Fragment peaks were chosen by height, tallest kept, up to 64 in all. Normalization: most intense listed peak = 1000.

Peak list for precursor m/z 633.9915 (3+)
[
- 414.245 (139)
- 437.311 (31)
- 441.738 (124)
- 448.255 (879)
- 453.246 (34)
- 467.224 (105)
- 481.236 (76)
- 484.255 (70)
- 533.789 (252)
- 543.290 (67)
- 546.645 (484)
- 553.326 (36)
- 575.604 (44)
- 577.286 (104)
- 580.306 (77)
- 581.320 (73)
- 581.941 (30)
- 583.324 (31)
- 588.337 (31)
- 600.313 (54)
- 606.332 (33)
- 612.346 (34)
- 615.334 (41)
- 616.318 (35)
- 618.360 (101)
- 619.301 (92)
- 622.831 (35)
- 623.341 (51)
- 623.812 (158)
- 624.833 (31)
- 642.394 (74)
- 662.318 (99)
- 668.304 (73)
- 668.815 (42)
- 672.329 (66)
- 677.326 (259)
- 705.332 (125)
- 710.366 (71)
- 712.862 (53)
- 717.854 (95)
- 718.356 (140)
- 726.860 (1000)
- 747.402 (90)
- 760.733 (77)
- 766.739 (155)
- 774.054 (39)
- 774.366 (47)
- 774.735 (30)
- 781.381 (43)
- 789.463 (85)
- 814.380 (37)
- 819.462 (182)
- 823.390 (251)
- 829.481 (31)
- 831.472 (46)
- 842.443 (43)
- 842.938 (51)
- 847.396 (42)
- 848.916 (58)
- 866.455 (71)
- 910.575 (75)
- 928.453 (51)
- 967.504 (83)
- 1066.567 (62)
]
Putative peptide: HAINGLMTSDLEAVPFGK
Assignment confidence: strong, 90%
Alternative assignments: none close
Formula: C84H134N22O26S
Calculated mass: 1898.9560 Da
Error: -1.8 ppm
Intensity explained: 40%
Bonds covered: 6 of 17
Precursor neutral mass: 1898.953 Da
Order not shown by the fragments: H1-L6, M7-L11, P15-F16, G17-K18
Labelled peaks: 726.860: b14(2+) | 448.255: y4 | 677.326: b13(2+) | 718.356: b14-H2O(2+)+i | 577.286: b11(2+) | 618.360: y6 | 717.854: b14-H2O(2+) | 747.402: y7 | 848.916: b16(2+) | 781.381: y15-NH3(2+) | 668.815: b13-NH3(2+) | 606.332: b6

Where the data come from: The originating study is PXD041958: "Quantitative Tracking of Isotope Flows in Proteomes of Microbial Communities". Sample details: organism: acid mine drainage microbial community; material: biofilm; time: time point 0; setting: laboratory bioreactor, 40 °C, aerobic. Proteins were cut into peptides with trypsin. Precursors were fragmented using CID; instrument: LTQ Orbitrap Velos.